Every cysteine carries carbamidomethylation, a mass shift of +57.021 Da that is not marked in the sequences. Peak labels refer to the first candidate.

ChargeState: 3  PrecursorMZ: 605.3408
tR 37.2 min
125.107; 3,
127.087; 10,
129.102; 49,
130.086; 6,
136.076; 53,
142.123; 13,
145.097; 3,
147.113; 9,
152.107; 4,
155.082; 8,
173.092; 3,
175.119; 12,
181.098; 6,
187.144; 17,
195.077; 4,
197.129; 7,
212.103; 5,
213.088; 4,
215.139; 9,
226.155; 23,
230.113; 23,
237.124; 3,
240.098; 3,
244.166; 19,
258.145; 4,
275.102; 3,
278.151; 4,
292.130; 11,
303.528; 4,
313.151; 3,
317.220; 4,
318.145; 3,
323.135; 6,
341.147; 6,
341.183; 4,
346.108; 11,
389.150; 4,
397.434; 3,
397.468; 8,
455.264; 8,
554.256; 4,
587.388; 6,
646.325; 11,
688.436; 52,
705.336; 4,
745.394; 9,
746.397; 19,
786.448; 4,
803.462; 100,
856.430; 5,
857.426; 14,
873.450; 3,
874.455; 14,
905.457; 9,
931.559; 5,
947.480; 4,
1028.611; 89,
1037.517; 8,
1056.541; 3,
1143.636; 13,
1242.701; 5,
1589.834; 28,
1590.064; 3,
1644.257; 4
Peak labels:
y1 175.119
y5 587.388
y6 688.436
y7 803.462
y8 931.559
y9 1028.611
y10 1143.636
y11 1242.701
b2 215.139
b2-H2O 197.129
a2 187.144
internal DPK 341.183
Peptide call: LTQTQVDPKN[Deamidated]TTVIVR
Posterior probability: 0.99
Alternative assignments: nothing close
PTMs: deamidation on N10 | Elemental formula: C78H136N22O27 | Theoretical neutral mass: 1812.9945 Da | Error: +3.3 ppm | Share of listed intensity explained: 40% | Bond coverage: 9 of 15 | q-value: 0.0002 | Source protein: 14 kDa fatty acid-binding protein (P29498) | Location: 92-107 | Organism: Schistosoma mansoni

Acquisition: Species: Schistosoma mansoni. Recorded for this sample: material: esophageal fragment; time: adult, 45 days after mouse infection. Digested with trypsin.